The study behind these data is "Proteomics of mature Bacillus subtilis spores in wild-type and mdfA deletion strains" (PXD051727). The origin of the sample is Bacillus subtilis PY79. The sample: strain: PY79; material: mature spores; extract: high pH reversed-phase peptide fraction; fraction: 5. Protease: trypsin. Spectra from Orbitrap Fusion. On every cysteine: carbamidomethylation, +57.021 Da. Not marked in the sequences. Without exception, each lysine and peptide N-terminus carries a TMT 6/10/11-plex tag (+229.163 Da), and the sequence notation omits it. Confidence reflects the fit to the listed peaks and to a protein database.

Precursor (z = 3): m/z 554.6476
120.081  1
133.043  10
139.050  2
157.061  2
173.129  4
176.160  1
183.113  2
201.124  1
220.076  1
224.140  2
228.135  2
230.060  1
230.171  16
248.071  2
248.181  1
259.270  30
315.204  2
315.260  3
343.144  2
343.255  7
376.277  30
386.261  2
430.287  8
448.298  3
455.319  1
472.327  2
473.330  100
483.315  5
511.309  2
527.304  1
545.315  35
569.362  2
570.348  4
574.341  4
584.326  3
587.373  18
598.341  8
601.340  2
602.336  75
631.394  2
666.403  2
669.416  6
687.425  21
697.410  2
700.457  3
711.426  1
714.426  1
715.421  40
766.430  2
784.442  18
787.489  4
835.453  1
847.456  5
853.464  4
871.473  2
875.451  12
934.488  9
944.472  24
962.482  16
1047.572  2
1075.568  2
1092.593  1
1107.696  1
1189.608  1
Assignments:
  376.28 y1 +K
  473.33 y2 +P
  587.37 y3 +N
  700.46 y4 +L
  787.49 y5 +S
  343.26 b1 +L
  430.29 b2 +S
  545.32 b3 +N(+0.98)
  602.34 b4 +G
  715.42 b5 +I
  875.45 b6 +C
  962.48 b7 +S
  1075.57 b8 +L
  1189.61 b9 +N
  455.32 y2-H2O
  569.36 y3-H2O
  570.35 y3-NH3
  527.30 b3-H2O
  584.33 b4-H2O
  697.41 b5-H2O
  944.47 b7-H2O
  315.26 a1
  574.34 a4
  687.43 a5
  847.46 a6
  934.49 a7
  1047.57 a8
  173.13 internal SL-CO
  183.11 internal SL-H2O
  201.12 internal SL
  220.08 internal CS-CO
  228.14 internal LN
  230.06 internal CS-H2O
  248.07 internal CS
  133.04 C(cam) immonium
  230.17 intact tag
Leading candidate: LSN(+0.98)GICSLNPK 99%
Molecular formula: C66[13C]8H126N16[15N]2O22S | Calculated mass: 1660.9224 Da | Mass error: -0.9 ppm | Explained intensity: 81% | Bonds covered: 10 of 10 | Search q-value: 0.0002 | Source protein: Ribonuclease R (rnr, O32231) | Protein positions: 325-335 | Species: Bacillus subtilis | Residues the ladder does not order: none